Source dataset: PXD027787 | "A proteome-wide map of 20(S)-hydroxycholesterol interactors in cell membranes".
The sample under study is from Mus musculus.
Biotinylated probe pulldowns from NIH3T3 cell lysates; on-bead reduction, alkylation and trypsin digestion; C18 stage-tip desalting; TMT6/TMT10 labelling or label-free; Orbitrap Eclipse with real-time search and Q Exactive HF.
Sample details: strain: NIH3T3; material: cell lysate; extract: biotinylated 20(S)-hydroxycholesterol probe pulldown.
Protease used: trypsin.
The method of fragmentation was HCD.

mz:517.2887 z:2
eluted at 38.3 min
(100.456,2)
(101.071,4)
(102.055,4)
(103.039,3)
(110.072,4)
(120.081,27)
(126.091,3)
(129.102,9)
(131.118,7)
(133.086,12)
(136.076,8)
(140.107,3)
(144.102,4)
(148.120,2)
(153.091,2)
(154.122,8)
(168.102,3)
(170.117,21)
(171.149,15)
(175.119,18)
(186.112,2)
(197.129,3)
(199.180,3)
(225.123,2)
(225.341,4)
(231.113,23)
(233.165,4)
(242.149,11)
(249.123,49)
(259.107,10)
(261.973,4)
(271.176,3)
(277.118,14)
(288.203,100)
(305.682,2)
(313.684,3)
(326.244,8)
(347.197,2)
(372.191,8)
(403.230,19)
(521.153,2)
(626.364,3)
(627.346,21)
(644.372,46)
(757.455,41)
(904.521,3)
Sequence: EFLQIDLR
How sure: 99%
Modifications: none
Matched intensity: 70%
Backbone bonds with an ion: 6 of 7
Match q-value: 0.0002
Source protein: Discoidin domain-containing receptor 2 (Ddr2, Q62371)
Protein's organism: Mus musculus
Observed mass: 1032.563 Da
Stretches of unproven order: Q4-I5
Matched peaks:
175.12	y1
288.20	y2
403.23	y3
644.37	y5
757.46	y6
904.52	y7
277.12	b2
271.18	y2-NH3
626.36	y5-H2O
627.35	y5-NH3
313.68	y5-H2O 2+
259.11	b2-H2O
372.19	b3-H2O
102.06	a1
249.12	a2
242.15	internal LQ
101.07	immonium Q
120.08	immonium F